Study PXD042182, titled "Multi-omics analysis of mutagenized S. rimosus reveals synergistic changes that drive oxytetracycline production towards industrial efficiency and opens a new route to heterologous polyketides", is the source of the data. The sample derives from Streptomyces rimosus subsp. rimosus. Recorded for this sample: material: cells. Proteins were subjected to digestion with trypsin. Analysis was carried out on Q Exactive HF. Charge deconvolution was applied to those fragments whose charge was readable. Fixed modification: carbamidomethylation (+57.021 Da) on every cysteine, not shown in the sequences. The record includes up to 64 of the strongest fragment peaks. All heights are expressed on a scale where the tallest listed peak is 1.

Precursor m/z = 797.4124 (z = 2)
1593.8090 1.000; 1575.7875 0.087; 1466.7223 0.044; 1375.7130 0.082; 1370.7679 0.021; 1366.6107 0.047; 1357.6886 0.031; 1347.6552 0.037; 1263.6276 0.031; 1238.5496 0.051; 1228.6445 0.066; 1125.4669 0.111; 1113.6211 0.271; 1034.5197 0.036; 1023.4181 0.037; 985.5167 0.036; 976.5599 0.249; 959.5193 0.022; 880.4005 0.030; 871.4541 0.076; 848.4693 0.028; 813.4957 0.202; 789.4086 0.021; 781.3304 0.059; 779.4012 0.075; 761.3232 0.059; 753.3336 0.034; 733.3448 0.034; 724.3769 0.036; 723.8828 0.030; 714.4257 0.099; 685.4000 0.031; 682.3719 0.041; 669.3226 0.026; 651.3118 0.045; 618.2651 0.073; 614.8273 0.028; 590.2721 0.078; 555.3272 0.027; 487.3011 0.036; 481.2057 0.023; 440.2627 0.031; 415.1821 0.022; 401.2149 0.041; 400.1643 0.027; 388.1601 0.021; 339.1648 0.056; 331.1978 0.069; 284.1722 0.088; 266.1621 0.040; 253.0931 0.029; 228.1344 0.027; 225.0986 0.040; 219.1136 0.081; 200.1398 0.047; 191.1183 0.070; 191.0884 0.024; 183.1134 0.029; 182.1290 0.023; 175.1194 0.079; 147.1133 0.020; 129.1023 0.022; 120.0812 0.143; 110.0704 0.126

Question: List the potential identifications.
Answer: FAFDHYVNLRPSK (confident)

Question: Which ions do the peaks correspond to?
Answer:
- 110.0704: immonium H
- 120.0812: immonium F
- 129.1023: y1-18
- 147.1133: y1
- 191.1183: a2
- 200.1398: int(NL-28)
- 219.1136: b2
- 225.0986: int(DH-28)
- 228.1344: int(NL)
- 253.0931: int(DH)
- 331.1978: y3
- 400.1643: int(FDH)
- 481.2057: b4
- 487.3011: y4
- 590.2721: a5
- 614.8273: y10(2+)
- 618.2651: b5
- 714.4257: y6
- 723.8828: y12(2+)
- 753.3336: a6
- 781.3304: b6
- 813.4957: y7
- 880.4005: b7
- 976.5599: y8
- 1113.6211: y9
- 1228.6445: y10
- 1263.6276: b10
- 1375.7130: y11